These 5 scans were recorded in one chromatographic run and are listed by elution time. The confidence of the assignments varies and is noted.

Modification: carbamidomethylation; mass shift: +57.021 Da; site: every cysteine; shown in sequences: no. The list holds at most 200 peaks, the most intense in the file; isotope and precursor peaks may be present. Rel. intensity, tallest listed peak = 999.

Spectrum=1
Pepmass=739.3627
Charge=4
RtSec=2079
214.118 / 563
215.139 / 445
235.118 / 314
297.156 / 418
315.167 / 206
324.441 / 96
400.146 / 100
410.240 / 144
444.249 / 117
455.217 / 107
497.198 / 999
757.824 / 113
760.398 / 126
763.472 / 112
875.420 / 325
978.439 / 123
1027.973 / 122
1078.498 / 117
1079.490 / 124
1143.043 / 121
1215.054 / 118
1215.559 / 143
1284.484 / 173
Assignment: NVTIVGSQTVLLTDTKPDHGEHDPHDE
Probability correct: 0.90
Other contenders: none in contention
Assigned peaks:
b2 214.12
int(TI) 215.14
int(PH) 235.12
b3-H2O 297.16
b3 315.17
y3 400.15
b4-H2O 410.24
y4 497.20
y17(2+) 978.44
y18(2+) 1027.97
y19(2+) 1078.50
y11 1284.48

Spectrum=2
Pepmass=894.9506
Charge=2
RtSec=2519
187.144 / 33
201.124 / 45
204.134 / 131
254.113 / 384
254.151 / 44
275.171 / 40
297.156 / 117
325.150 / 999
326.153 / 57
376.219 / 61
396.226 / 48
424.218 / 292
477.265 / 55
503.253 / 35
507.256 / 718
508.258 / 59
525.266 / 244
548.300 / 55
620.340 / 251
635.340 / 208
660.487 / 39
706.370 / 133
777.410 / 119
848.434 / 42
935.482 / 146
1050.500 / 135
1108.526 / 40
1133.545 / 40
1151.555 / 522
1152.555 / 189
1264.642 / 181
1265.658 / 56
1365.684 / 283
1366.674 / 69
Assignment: VN[-17.0265]GAVTITDSAAASATTAGK
Probability correct: 0.70
Other contenders: something unlisted (confidence 0.30)
Assigned peaks:
int(VT) 201.12
y2 204.13
b3 254.11
y3 275.17
a4 297.16
b4 325.15
b4 isotope 326.15
y4 376.22
a5 396.23
b5 424.22
y5 477.27
b6-H2O 507.26
b6-H2O isotope 508.26
b6 525.27
y6 548.30
b7-H2O 620.34
y7 635.34
y8 706.37
y9 777.41
y11 935.48
y12 1050.50
y13-H2O 1133.55
y13 1151.56
y13 isotope 1152.56
y14 1264.64
y15 1365.68

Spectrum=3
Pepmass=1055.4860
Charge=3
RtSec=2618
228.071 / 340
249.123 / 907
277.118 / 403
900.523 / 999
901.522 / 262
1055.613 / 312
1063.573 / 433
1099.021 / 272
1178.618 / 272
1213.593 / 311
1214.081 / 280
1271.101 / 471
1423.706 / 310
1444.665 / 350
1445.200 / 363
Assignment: FESNFNTQATNRN[+0.9840]TDGSTDYGILQINSR
Probability correct: 0.45
Other contenders: FESNFNTQATN[+0.9840]RNTDGSTDYGILQINSR (confidence 0.40); something unlisted (confidence 0.15)
Too few site-determining ions to place the modification firmly.
Assigned peaks for the first candidate:
a2 249.12
b2 277.12
y8 900.52
y8 isotope 901.52
y9 1063.57
y20(2+) 1099.02
y10 1178.62
y22(2+) 1213.59
y13 1423.71
y26(2+) 1444.67

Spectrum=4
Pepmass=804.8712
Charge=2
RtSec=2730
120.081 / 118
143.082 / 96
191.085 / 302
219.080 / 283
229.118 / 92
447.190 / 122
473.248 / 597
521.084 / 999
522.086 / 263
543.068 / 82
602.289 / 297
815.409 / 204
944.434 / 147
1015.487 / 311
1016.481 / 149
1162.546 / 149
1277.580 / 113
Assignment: SMLDFAENVEPNSR
Probability correct: 0.99
Other contenders: none in contention
Assigned peaks:
F immonium 120.08
a2 191.09
b2 219.08
int(LD) 229.12
b4 447.19
y4 473.25
y5 602.29
y7 815.41
y8 944.43
y9 1015.49
y9 isotope 1016.48
y10 1162.55
y11 1277.58

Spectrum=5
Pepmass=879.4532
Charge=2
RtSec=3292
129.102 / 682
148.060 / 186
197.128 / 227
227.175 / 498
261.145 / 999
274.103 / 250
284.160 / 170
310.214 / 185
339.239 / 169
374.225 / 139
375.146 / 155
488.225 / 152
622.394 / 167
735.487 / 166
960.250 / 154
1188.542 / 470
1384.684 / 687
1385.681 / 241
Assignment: TGDTLCDPLKSPVILE
Probability correct: 0.90
Other contenders: none in contention
Assigned peaks:
y1 148.06
int(PV) 197.13
int(IL) 227.18
y2 261.15
b3 274.10
int(SPV) 284.16
int(PVI) 310.21
int(PLK) 339.24
y3 374.23
b4 375.15
b5 488.23
int(PLKSPV) 622.39
b11 1188.54
b13 1384.68
b13 isotope 1385.68

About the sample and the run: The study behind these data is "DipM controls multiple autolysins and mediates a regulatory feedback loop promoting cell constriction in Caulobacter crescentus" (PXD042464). Organism(s): Caulobacter vibrioides. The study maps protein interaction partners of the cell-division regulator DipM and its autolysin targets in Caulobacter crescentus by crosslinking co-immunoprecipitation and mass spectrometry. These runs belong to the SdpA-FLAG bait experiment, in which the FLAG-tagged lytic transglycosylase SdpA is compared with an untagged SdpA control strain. The sample: strain: NA1000 derivative; material: cells; extract: anti-FLAG co-immunoprecipitation after formaldehyde crosslinking. Enzyme: trypsin. Fragmentation was carried out by HCD, with Q Exactive Plus as the instrument.